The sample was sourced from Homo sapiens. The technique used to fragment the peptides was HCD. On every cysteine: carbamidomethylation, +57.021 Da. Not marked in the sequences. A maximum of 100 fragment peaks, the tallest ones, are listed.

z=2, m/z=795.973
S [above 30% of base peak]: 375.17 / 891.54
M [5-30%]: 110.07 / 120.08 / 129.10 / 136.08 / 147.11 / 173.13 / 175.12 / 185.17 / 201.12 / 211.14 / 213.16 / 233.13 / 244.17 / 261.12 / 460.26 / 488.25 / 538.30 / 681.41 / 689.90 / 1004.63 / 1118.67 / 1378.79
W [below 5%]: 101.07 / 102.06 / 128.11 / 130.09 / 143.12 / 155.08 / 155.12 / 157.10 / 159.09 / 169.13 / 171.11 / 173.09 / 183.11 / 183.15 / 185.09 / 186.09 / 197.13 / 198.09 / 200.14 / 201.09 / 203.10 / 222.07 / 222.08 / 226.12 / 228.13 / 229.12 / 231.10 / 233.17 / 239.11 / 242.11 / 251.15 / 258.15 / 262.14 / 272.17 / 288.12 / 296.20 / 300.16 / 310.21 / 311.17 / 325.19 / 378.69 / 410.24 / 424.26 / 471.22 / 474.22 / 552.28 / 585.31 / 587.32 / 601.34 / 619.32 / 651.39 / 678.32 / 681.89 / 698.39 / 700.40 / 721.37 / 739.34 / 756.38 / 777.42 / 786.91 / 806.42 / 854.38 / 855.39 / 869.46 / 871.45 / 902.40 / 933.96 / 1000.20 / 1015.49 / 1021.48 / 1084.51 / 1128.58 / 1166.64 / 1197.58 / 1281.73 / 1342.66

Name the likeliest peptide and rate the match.
IVPYNLPLPGGVVPR - 99%

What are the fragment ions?
y1 +R 175.12; y2 +P 272.17; y7 681.41; y9 +PL 891.54; y10 +L 1004.63; y11 +N 1118.67; y12 +Y 1281.73; y13 +P 1378.79; y13²⁺ 689.90; b2 +IV 213.16; b3 +P 310.21; b5 +YN 587.32; b6 +L 700.40; a2 185.17; internal-VVP 296.20; internal-PGGV 311.17; internal-NLP 325.19; internal-PYN 375.17; internal-PGGVV 410.24; internal-PYNL 488.25; internal-PYNLP 585.31; internal-PYNLPL 698.39; imm. Y 136.08

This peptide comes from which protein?
Galectin-3 (LGALS3, P17931), residues 115 to 129.

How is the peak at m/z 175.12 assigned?
m/z 175.12 = y1; the last residue (R), charge 1+.

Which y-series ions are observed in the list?
y1, y2, y7, y9, y10, y11, y12 and y13.

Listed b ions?
b2, b3, b5 and b6.